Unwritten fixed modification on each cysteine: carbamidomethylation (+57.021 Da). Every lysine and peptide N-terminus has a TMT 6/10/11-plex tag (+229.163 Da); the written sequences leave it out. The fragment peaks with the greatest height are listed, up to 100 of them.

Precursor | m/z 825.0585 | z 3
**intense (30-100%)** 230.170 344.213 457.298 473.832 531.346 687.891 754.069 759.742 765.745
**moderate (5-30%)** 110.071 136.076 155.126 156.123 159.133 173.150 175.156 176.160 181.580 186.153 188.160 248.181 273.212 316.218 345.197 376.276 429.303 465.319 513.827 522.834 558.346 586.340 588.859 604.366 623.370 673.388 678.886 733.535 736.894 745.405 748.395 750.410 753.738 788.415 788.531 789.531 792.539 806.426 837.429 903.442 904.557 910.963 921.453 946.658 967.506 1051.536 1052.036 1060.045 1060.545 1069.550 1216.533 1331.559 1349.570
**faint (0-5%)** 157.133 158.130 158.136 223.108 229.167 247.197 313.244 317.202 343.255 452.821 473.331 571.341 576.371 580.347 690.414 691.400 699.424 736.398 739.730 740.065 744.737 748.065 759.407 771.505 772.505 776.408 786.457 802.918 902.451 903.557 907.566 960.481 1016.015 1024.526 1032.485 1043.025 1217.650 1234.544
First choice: NLFS(ph)DDES(ph)DDGRKK [99%]
Theoretical neutral mass: 2472.1544 Da | Cleavages seen: 8 of 13 | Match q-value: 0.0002 | Measured neutral mass: 2472.154 Da
Matched peaks: 230.170 -> intact tag, 316.218 -> a1, 344.213 -> b1, 376.276 -> y1, 429.303 -> a2, 457.298 -> b2, 465.319 -> y4-NH3++, 473.832 -> y4++, 522.834 -> y5-NH3++, 531.346 -> y5++, 576.371 -> a3, 580.347 -> y6-NH3++, 588.859 -> y6++, 604.366 -> b3, 623.370 -> y7-H3PO4++, 673.388 -> b4-H3PO4, 687.891 -> y8-H3PO4++, 733.535 -> y2, 745.405 -> y9-H3PO4++, 788.415 -> b5-H3PO4, 802.918 -> y10-H3PO4++, 903.442 -> b6-H3PO4, 946.658 -> y4, 1032.485 -> b7-H3PO4

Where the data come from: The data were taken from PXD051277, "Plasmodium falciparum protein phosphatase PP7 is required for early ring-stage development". Taxonomy: Plasmodium falciparum 3D7. Conditions of this sample: strain: 3D7 DiCre PP7-HA:loxP; material: schizonts (saponin-lysed parasite pellet); medium: RPMI 1640 with Albumax II in human erythrocytes; extract: SMOAC phosphopeptide enrichment, basic reversed-phase fractionation; tmt channels: vehicle (DMSO) vs rapamycin-induced PP7 disruption, 5 each; fraction: fraction 4. Peptides were generated by digestion with trypsin. Instrument: Orbitrap Eclipse (fragmentation by HCD).